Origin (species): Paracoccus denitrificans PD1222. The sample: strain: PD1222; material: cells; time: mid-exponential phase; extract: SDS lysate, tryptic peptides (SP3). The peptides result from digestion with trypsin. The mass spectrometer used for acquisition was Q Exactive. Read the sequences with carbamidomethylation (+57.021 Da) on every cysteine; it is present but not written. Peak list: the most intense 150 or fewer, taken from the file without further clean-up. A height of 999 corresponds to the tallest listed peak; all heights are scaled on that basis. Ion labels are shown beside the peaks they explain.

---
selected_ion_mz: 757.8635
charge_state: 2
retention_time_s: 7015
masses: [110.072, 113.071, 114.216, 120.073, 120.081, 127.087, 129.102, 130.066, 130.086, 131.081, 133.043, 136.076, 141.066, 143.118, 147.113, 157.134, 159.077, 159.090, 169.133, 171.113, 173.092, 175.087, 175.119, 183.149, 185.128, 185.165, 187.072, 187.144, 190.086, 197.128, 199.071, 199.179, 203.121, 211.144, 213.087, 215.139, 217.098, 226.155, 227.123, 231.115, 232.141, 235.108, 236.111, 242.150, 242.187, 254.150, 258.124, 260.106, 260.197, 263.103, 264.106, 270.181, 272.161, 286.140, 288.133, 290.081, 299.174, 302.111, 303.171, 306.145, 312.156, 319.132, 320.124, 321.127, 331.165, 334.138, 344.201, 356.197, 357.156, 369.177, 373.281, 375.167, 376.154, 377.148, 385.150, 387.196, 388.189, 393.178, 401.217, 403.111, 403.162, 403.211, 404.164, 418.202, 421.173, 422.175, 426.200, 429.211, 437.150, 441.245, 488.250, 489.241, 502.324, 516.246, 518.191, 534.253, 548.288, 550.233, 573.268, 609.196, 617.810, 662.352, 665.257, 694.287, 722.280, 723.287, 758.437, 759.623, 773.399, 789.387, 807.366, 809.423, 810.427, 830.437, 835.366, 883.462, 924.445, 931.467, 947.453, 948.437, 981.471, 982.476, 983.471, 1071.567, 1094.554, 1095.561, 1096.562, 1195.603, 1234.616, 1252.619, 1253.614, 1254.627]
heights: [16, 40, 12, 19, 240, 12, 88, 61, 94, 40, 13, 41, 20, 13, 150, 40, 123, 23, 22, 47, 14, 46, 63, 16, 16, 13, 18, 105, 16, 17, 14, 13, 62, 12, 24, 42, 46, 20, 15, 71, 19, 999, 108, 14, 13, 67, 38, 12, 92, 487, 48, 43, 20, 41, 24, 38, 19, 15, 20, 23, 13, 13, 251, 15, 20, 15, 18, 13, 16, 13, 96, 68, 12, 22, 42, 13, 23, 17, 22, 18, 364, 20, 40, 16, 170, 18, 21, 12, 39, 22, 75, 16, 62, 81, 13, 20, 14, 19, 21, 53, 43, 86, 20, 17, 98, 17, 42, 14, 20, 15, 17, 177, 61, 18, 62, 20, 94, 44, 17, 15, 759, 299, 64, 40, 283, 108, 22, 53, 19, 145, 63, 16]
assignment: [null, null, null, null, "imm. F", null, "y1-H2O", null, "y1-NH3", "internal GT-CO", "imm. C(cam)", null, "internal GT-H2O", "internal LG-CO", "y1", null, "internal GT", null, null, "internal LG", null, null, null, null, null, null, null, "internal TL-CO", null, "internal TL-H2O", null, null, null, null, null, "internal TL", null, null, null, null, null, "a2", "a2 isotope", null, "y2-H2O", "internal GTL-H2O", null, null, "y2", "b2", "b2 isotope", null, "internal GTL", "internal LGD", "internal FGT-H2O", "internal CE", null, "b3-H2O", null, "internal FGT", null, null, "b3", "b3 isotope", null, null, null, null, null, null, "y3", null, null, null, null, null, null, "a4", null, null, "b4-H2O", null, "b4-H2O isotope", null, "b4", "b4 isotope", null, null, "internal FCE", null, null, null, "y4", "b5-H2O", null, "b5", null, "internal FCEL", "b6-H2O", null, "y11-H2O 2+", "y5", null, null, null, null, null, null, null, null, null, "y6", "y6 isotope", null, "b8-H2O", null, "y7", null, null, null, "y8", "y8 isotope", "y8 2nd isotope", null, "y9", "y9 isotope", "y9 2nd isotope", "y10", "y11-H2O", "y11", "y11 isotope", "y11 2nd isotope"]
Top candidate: DFGTLGDFCELLK (99%)
Molecular formula: C68H103N15O22S | Calculated monoisotopic mass: 1513.7123 Da | Explained intensity: 77% | Protein: Sulfotransferase domain-containing protein (Pden_5028, A1BC44) | Position in protein: 227-239 | Precursor neutral mass: 1513.712 Da